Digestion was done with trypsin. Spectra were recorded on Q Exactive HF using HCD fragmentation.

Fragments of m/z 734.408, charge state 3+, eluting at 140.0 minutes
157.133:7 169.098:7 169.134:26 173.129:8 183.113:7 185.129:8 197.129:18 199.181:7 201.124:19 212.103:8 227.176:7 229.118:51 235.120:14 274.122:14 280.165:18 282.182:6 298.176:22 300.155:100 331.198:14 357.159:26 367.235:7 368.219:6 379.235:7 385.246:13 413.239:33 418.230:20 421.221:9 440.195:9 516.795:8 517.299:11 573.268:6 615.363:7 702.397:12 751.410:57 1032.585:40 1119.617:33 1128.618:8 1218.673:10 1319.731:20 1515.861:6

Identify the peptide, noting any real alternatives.
IDALLC[+57.0215]PVTVSPALPHVSPSK
Confidence: confident
Alternatives: -

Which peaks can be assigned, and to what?
internal AL-CO	157.13
internal PA	169.10
internal PV-CO	169.13
internal AL	185.13
internal PV	197.13
internal LL-CO	199.18
a2	201.12
internal LL	227.18
b2	229.12
internal PH	235.12
internal LC[+57.0215]	274.12
internal PVT-H2O	280.17
internal PAL	282.18
internal PVT	298.18
b3	300.16
y3	331.20
internal C[+57.0215]PV	357.16
internal PALP	379.24
a4	385.25
b4	413.24
y4	418.23
internal PHVS	421.22
y10^2	516.80
y5	517.30
internal PALPHV	615.36
y7	751.41
y10	1032.59
y11	1119.62
y12	1218.67
y13	1319.73
y15	1515.86

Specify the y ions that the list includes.
y3, y4, y5, y7, y10, y11, y12, y13 and y15.

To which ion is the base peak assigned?
The ion b3 accounts for m/z 300.155: the first 3 residues (IDA), charge 1+.

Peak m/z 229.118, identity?
m/z 229.118 is assigned as b2, that is, the first 2 residues (ID), charge 1+.

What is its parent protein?
fatty acid amide hydrolase (faah-2, Q17447, Caenorhabditis elegans), residues 464 to 484.